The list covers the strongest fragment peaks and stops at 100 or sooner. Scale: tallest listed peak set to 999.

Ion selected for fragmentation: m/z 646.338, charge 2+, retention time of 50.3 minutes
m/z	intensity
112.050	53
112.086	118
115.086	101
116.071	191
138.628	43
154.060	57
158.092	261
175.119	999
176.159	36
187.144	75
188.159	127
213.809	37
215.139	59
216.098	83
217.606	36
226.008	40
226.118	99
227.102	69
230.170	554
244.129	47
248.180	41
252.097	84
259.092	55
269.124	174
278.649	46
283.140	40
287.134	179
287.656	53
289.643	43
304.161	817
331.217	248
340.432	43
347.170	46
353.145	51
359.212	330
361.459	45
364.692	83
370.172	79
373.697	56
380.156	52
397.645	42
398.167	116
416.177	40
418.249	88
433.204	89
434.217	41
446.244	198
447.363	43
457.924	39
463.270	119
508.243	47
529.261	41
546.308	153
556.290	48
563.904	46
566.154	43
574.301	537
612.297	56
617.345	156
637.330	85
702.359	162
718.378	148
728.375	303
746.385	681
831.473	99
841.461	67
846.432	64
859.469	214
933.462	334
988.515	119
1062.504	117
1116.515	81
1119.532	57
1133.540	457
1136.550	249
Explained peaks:
- 112.086: imm. R-NH3
- 158.092: y(1)-NH3
- 175.119: y(1)
- 187.144: TL-CO internal
- 215.139: TL internal
- 216.098: SQ internal
- 230.170: whole tag
- 259.092: EE internal
- 287.134: y(2)-NH3
- 304.161: y(2)
- 331.217: a(1)
- 359.212: b(1)
- 416.177: y(3)-NH3
- 418.249: a(2)
- 433.204: y(3)
- 446.244: b(2)
- 529.261: y(4)-NH3
- 546.308: a(3)
- 556.290: b(3)-H2O
- 574.301: b(3)
- 637.330: prec-H2O++
- 718.378: y(6)
- 728.375: b(5)-H2O
- 746.385: b(5)
- 831.473: a(6)
- 841.461: b(6)-H2O
- 846.432: y(7)
- 859.469: b(6)
- 933.462: y(8)
- 988.515: b(7)
Call: [TMT6plex]-ESQATLEER
Estimated confidence: secure
PTMs: a TMT 6/10/11-plex tag on the N-terminus
Elemental formula: C50[13C]4H91N14[15N]O21
Calculated mass: 1290.6618 Da
Bond coverage: 7 of 8
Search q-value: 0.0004
Source protein: Protein O-GlcNAcase (OGA, O60502)
Location: 5-13
Measured neutral mass: 1290.661 Da
Order not shown by the fragments: A4-T5

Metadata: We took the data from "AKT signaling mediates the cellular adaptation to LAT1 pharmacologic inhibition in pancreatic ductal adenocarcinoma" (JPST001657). The origin of the sample is Homo sapiens. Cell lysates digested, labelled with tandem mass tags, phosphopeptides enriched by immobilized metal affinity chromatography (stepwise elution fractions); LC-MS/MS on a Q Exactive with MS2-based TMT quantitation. Recorded for this sample: strain: MIA PaCa-2; material: cells. Proteins were cut into peptides with trypsin. For these measurements the instrument was Q Exactive.